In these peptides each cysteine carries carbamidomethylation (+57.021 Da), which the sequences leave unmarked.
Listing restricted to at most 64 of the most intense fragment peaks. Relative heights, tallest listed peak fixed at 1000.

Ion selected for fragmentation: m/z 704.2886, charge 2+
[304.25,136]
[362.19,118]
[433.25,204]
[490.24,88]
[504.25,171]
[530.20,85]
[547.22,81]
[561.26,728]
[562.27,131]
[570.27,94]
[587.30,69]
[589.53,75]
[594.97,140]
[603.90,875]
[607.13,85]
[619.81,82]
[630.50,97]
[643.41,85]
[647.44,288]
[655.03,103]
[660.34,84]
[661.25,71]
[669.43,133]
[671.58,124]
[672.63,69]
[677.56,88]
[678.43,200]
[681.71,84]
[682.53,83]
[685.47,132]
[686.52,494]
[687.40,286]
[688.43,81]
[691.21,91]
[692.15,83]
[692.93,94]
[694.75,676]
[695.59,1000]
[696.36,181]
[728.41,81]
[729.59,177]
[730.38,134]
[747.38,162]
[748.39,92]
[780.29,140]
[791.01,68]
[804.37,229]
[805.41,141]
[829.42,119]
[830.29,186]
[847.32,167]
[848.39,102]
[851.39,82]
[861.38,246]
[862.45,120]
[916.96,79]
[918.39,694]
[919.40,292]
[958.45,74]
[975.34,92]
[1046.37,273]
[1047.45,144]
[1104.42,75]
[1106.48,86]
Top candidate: NSCQGGGWGAEER
Certainty: confident
Mods: only the fixed ones; Monoisotopic mass: 1406.5633 Da; Precursor mass error: -0.5 ppm; Precursor neutral mass: 1406.563 Da
Annotated peaks:
695.59 parent-H2O^2+
603.90 y11^2+
561.26 y5
918.39 y9
919.40 y9 iso1
647.44 y12^2+
1046.37 y10
861.38 y8
804.37 y7
433.25 y3
830.29 b8-NH3
504.25 y4
847.32 b8
747.38 y6
1047.45 y10 iso1
805.41 y7 iso1
304.25 y2
562.27 y5 iso1
862.45 y8 iso1
362.19 b3
848.39 b8 iso1
748.39 y6 iso1
975.34 b10
490.24 b4
530.20 b5-NH3
547.22 b5
1104.42 b11
958.45 b10-NH3
661.25 b7
587.30 b6-NH3

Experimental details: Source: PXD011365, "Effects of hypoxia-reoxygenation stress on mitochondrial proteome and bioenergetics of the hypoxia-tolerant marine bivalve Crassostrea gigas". Sample species: Magallana gigas. Recorded for this sample: material: gill mitochondria; extract: phosphoprotein-enriched mitochondrial proteins. Digest: trypsin. MS2 resolution: low (0.5 m/z tolerance).